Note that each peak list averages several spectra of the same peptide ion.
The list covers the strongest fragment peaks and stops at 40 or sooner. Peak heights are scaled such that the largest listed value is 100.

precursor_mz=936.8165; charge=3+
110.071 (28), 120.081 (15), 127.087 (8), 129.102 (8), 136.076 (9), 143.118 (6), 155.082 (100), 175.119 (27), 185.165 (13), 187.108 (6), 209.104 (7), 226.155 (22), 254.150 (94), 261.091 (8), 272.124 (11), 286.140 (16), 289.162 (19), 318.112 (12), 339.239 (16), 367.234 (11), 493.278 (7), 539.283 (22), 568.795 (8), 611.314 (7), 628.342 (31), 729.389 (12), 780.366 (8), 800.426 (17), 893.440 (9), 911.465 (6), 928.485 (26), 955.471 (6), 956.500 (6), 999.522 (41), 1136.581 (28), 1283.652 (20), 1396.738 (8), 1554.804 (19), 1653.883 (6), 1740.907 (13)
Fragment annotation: immonium H 110.071; immonium F 120.081; a2+ 127.087; b2+ 155.082; y1+ 175.119; internal-SV 187.108; internal-HA 209.104; a3+ 226.155; b3+ 254.150; internal-ME 261.091; internal-GDV 272.124; internal-IGD 286.140; y2+ 289.162; internal-MEG 318.112; a4+ 339.239; b4+ 367.234; b6+ 539.283; y10++ 568.795; y5-NH3+ 611.314; y5+ 628.342; y6+ 729.389; y7+ 800.426; y8-NH3+ 911.465; y8+ 928.485; y9+ 999.522; y10+ 1136.581; y11+ 1283.652; y12+ 1396.738; y14+ 1554.804; y15+ 1653.883; y16+ 1740.907
Proposed peptide: PGVIGDVMEGISVGTLFHAQATPLENR
ID confidence: 99%
Modifications: none; Molecular formula: C123H198N34O39S; Calculated monoisotopic mass: 2807.4276 Da; Share of listed intensity explained: 90%; Bond coverage: 17 of 26; Species: Escherichia coli

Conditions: Species of origin: Escherichia coli. Dissociation method: HCD.